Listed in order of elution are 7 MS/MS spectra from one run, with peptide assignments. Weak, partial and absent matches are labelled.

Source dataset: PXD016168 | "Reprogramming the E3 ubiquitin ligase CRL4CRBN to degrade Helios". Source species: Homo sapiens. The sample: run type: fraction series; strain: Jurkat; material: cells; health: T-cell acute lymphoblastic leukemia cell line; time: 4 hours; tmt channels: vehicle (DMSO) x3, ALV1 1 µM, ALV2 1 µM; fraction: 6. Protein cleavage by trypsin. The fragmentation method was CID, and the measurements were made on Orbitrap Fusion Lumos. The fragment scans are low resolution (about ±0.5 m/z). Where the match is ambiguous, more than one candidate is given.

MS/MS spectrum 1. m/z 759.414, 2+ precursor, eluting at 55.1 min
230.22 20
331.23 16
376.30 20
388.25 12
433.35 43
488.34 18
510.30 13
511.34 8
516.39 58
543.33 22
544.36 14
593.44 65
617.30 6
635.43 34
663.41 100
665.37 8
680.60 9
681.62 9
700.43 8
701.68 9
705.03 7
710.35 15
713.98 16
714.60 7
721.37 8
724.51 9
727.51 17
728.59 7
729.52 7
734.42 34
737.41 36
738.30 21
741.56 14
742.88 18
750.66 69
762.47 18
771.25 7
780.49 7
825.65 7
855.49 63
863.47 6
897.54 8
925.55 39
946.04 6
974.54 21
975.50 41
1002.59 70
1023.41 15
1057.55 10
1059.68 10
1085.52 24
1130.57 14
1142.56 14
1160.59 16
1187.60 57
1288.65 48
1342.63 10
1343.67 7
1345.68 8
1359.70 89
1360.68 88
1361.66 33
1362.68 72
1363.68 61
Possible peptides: {"[TMT6plex]-TGQFVYC[Carbamidomethyl]GK[TMT6plex]": 0.99}
Mods: a TMT 6/10/11-plex tag on the N-terminus, carbamidomethylation on C7 and a TMT 6/10/11-plex tag on K9
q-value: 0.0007
Source protein: Large ribosomal subunit protein uL2 (RPL8, P62917)
Residues: 84-92
Peaks accounted for:
230.22 20 ?
331.23 16 b1
376.30 20 y1
388.25 12 b2
433.35 43 y2
488.34 18 a3
510.30 13 ?
511.34 8 ?
516.39 58 b3
543.33 22 ?
544.36 14 ?
593.44 65 y3
617.30 6 ?
635.43 34 ?
663.41 100 b4
665.37 8 ?
680.60 9 ?
681.62 9 ?
700.43 8 ?
701.68 9 ?
705.03 7 ?
710.35 15 ?
713.98 16 ?
714.60 7 ?
721.37 8 ?
724.51 9 ?
727.51 17 ?
728.59 7 ?
729.52 7 ?
734.42 34 ?
737.41 36 ?
738.30 21 ?
741.56 14 ?
742.88 18 ?
750.66 69 precursor-H2O^2
762.47 18 b5
771.25 7 ?
780.49 7 ?
825.65 7 ?
855.49 63 y5
863.47 6 ?
897.54 8 a6
925.55 39 b6
946.04 6 ?
974.54 21 ?
975.50 41 ?
1002.59 70 y6
1023.41 15 ?
1057.55 10 a7
1059.68 10 ?
1085.52 24 b7
1130.57 14 y7
1142.56 14 b8
1160.59 16 ?
1187.60 57 y8
1288.65 48 ?
1342.63 10 ?
1343.67 7 ?
1345.68 8 ?
1359.70 89 ?
1360.68 88 ?
1361.66 33 ?
1362.68 72 ?
1363.68 61 ?

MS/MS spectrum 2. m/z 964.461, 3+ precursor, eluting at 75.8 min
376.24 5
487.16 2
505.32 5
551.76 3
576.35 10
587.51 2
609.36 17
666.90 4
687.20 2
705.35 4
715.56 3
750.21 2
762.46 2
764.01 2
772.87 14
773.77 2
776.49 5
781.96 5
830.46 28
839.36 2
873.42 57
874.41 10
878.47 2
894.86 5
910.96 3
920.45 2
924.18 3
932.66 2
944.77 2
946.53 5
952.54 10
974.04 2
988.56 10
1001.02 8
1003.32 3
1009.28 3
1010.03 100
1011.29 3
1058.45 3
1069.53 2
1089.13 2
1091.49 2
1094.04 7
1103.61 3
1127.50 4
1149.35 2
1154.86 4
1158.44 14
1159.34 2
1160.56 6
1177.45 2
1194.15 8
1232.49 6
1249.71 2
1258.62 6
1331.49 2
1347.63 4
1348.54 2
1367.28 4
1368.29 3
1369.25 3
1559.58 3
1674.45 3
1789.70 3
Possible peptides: {"[TMT6plex]-K[TMT6plex]WSLEDDD[Dehydrated]DDEDDPAEAEK[TMT6plex]": 0.65, "[TMT6plex]-K[TMT6plex]WSLEDDDD[Dehydrated]DEDDPAEAEK[TMT6plex]": 0.15}
Source protein: Probable ATP-dependent RNA helicase DDX46 (DDX46, Q7L014)
Residues: 197-215
Peaks accounted for, assuming the first:
376.24 5 y1
487.16 2 ?
505.32 5 y2
551.76 3 ?
576.35 10 y3
587.51 2 b1
609.36 17 b6^2
666.90 4 b7^2
687.20 2 ?
705.35 4 y4
715.56 3 b8^2
750.21 2 ?
762.46 2 ?
764.01 2 ?
772.87 14 b9^2
773.77 2 ?
776.49 5 y5
781.96 5 ?
830.46 28 b10^2
839.36 2 ?
873.42 57 y6
874.41 10 y6 isotope
878.47 2 ?
894.86 5 ?
910.96 3 ?
920.45 2 ?
924.18 3 ?
932.66 2 ?
944.77 2 ?
946.53 5 ?
952.54 10 b12^2
974.04 2 ?
988.56 10 y7
1001.02 8 b13-H2O^2
1003.32 3 ?
1009.28 3 ?
1010.03 100 b13^2
1011.29 3 ?
1058.45 3 b14^2
1069.53 2 ?
1089.13 2 ?
1091.49 2 ?
1094.04 7 b15^2
1103.61 3 y8
1127.50 4 ?
1149.35 2 ?
1154.86 4 ?
1158.44 14 b16^2
1159.34 2 ?
1160.56 6 ?
1177.45 2 ?
1194.15 8 b17^2
1232.49 6 y9
1249.71 2 b18-H2O^2
1258.62 6 b18^2
1331.49 2 ?
1347.63 4 y10
1348.54 2 y10 isotope
1367.28 4 ?
1368.29 3 ?
1369.25 3 ?
1559.58 3 y12
1674.45 3 ?
1789.70 3 y14

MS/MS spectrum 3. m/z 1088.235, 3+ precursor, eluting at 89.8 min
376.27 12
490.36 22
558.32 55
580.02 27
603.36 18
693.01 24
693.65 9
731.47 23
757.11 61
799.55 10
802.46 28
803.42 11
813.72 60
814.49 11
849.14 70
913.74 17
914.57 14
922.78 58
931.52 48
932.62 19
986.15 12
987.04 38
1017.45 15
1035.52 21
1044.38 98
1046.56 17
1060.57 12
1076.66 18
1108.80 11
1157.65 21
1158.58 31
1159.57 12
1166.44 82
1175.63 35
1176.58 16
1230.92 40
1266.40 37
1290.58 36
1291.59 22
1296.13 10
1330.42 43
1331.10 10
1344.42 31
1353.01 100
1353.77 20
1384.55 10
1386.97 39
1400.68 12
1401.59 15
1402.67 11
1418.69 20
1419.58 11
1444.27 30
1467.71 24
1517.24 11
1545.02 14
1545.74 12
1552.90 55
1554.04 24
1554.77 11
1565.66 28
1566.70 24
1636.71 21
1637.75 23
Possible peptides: {"[TMT6plex]-VNDNK[TMT6plex]EPEQIAFQDEDEAQLNK[TMT6plex] via the M+1 peak": 0.45, "[TMT6plex]-VNDNK[TMT6plex]EPEQ[Deamidated]IAFQDEDEAQLNK[TMT6plex]": 0.25, "[TMT6plex]-VNDNK[TMT6plex]EPEQIAFQ[Deamidated]DEDEAQLNK[TMT6plex]": 0.15, "[TMT6plex]-VNDN[Deamidated]K[TMT6plex]EPEQIAFQDEDEAQLNK[TMT6plex]": 0.10}
Source protein: Chromatin assembly factor 1 subunit B (CHAF1B, Q13112)
Residues: 95-116
Peaks accounted for, assuming the first:
376.27 12 y1
490.36 22 y2
558.32 55 b3
580.02 27 b6^2
603.36 18 y3
693.01 24 b8^2
693.65 9 ?
731.47 23 y4
757.11 61 b9^2
799.55 10 ?
802.46 28 y5
803.42 11 y5 isotope
813.72 60 b10^2
814.49 11 ?
849.14 70 b11^2
913.74 17 ?
914.57 14 ?
922.78 58 b12^2
931.52 48 y6
932.62 19 y6 isotope
986.15 12 ?
987.04 38 ?
1017.45 15 ?
1035.52 21 b14-NH3^2 or b14-H2O^2
1044.38 98 b14^2
1046.56 17 y7
1060.57 12 ?
1076.66 18 ?
1108.80 11 b15^2
1157.65 21 ?
1158.58 31 b6
1159.57 12 b6 isotope
1166.44 82 b16^2
1175.63 35 y8
1176.58 16 y8 isotope
1230.92 40 b17^2
1266.40 37 b18^2
1290.58 36 y9
1291.59 22 y9 isotope
1296.13 10 y18^2
1330.42 43 b19^2
1331.10 10 ?
1344.42 31 ?
1353.01 100 y19^2
1353.77 20 ?
1384.55 10 ?
1386.97 39 b20^2
1400.68 12 y10-H2O
1401.59 15 ?
1402.67 11 ?
1418.69 20 y10
1419.58 11 y10 isotope
1444.27 30 ?
1467.71 24 y21^2
1517.24 11 ?
1545.02 14 ?
1545.74 12 ?
1552.90 55 ?
1554.04 24 ?
1554.77 11 ?
1565.66 28 y11
1566.70 24 y11 isotope
1636.71 21 y12
1637.75 23 y12 isotope

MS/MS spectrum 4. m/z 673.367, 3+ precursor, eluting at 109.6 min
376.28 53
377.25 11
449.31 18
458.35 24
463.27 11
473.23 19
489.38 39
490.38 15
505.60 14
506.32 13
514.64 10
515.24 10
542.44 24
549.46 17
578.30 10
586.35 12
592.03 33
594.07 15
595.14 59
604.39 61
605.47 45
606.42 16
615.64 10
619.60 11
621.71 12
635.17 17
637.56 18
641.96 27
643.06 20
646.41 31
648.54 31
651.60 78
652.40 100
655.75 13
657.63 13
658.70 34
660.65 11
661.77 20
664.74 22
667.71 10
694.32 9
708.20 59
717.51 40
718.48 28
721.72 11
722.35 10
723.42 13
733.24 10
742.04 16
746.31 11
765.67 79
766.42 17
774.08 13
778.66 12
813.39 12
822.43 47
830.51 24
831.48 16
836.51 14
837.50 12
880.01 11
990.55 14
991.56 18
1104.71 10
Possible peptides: {"[TMT6plex]-QN[Deamidated]GM[Oxidation]HTLC[Carbamidomethyl]LLDIK[TMT6plex]": 0.90, "[TMT6plex]-Q[Deamidated]NGM[Oxidation]HTLC[Carbamidomethyl]LLDIK[TMT6plex]": 0.05}
Mods: a TMT 6/10/11-plex tag on the N-terminus, deamidation on N2, oxidation on M4, carbamidomethylation on C8 and a TMT 6/10/11-plex tag on K13
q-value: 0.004
Source protein: Diphthine methyl ester synthase (DPH5, Q9H2P9)
Residues: 154-166
Peaks accounted for, assuming the first:
376.28 53 y1
377.25 11 y1 isotope
449.31 18 ?
458.35 24 b6^2
463.27 11 ?
473.23 19 b2
489.38 39 y2
490.38 15 y2 isotope
505.60 14 ?
506.32 13 ?
514.64 10 ?
515.24 10 b7^2
542.44 24 ?
549.46 17 ?
578.30 10 ?
586.35 12 ?
592.03 33 ?
594.07 15 ?
595.14 59 b8^2
604.39 61 y3
605.47 45 ?
606.42 16 ?
615.64 10 ?
619.60 11 ?
621.71 12 ?
635.17 17 ?
637.56 18 ?
641.96 27 ?
643.06 20 ?
646.41 31 ?
648.54 31 ?
651.60 78 b9^2
652.40 100 ?
655.75 13 ?
657.63 13 ?
658.70 34 ?
660.65 11 ?
661.77 20 ?
664.74 22 ?
667.71 10 precursor-H2O^3
694.32 9 ?
708.20 59 b10^2
717.51 40 y4
718.48 28 ?
721.72 11 ?
722.35 10 ?
723.42 13 ?
733.24 10 ?
742.04 16 ?
746.31 11 ?
765.67 79 b11^2
766.42 17 ?
774.08 13 ?
778.66 12 ?
813.39 12 ?
822.43 47 ?
830.51 24 y5
831.48 16 y5 isotope
836.51 14 ?
837.50 12 ?
880.01 11 ?
990.55 14 y6
991.56 18 ?
1104.71 10 ?

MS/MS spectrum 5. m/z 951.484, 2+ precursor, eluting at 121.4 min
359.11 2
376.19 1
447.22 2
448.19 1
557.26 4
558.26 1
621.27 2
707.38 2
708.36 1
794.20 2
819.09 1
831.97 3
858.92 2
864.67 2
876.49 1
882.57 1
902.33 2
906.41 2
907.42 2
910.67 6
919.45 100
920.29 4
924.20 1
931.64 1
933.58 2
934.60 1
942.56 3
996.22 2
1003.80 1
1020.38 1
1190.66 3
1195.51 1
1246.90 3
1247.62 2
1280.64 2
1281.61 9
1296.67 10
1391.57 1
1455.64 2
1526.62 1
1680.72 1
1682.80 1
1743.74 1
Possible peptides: {"[TMT6plex]-EM[Oxidation]DNFLAQ[Deamidated]MEAK[TMT6plex]": 0.55, "[TMT6plex]-EM[Oxidation]DNFLAQMEAK[TMT6plex] via the M+1 peak": 0.25, "[TMT6plex]-EM[Oxidation]DN[Deamidated]FLAQMEAK[TMT6plex]": 0.05}
Source protein: DnaJ homolog subfamily C member 9 (DNAJC9, Q8WXX5)
Residues: 230-241
Peaks accounted for, assuming the first:
359.11 2 ?
376.19 1 y1
447.22 2 y2
448.19 1 ?
557.26 4 ?
558.26 1 ?
621.27 2 b3
707.38 2 y4
708.36 1 ?
794.20 2 ?
819.09 1 ?
831.97 3 ?
858.92 2 ?
864.67 2 ?
876.49 1 ?
882.57 1 ?
902.33 2 ?
906.41 2 ?
907.42 2 y6
910.67 6 ?
919.45 100 ?
920.29 4 ?
924.20 1 ?
931.64 1 ?
933.58 2 ?
934.60 1 ?
942.56 3 precursor-H2O^2
996.22 2 ?
1003.80 1 ?
1020.38 1 ?
1190.66 3 ?
1195.51 1 b8
1246.90 3 ?
1247.62 2 ?
1280.64 2 ?
1281.61 9 y9
1296.67 10 ?
1391.57 1 ?
1455.64 2 ?
1526.62 1 ?
1680.72 1 ?
1682.80 1 ?
1743.74 1 ?

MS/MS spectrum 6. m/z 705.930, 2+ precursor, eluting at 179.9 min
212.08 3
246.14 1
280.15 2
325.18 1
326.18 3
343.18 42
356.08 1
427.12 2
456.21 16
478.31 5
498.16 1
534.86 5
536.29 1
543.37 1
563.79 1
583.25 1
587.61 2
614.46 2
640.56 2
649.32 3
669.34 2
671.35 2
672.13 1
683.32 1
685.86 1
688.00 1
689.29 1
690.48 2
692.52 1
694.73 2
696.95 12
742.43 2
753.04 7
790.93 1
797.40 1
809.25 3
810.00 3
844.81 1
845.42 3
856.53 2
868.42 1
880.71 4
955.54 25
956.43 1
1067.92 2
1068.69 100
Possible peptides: {"[TMT6plex]-VTIAQGGVLPNI": 0.99}
Mods: a TMT 6/10/11-plex tag on the N-terminus
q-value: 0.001
Peaks accounted for:
212.08 3 ?
246.14 1 y2
280.15 2 ?
325.18 1 ?
326.18 3 y3-NH3
343.18 42 y3
356.08 1 ?
427.12 2 ?
456.21 16 y4
478.31 5 ?
498.16 1 ?
534.86 5 ?
536.29 1 ?
543.37 1 ?
563.79 1 ?
583.25 1 ?
587.61 2 ?
614.46 2 ?
640.56 2 ?
649.32 3 ?
669.34 2 y7
671.35 2 ?
672.13 1 ?
683.32 1 ?
685.86 1 ?
688.00 1 ?
689.29 1 ?
690.48 2 ?
692.52 1 ?
694.73 2 ?
696.95 12 precursor-H2O^2
742.43 2 b5
753.04 7 ?
790.93 1 ?
797.40 1 ?
809.25 3 ?
810.00 3 ?
844.81 1 ?
845.42 3 ?
856.53 2 ?
868.42 1 ?
880.71 4 ?
955.54 25 b8
956.43 1 b8 isotope
1067.92 2 ?
1068.69 100 b9

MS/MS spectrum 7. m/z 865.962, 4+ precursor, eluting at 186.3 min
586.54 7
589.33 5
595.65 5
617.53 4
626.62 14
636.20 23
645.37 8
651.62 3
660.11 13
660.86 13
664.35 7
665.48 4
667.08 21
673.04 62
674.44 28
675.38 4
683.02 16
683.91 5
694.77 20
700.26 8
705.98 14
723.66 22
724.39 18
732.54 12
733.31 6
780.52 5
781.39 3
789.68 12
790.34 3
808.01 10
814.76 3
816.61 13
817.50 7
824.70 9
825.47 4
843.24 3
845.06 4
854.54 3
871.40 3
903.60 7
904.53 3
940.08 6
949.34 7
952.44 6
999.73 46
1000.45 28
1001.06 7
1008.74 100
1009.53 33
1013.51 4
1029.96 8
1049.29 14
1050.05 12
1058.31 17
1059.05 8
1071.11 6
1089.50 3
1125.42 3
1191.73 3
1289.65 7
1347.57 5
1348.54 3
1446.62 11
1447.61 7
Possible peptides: unknown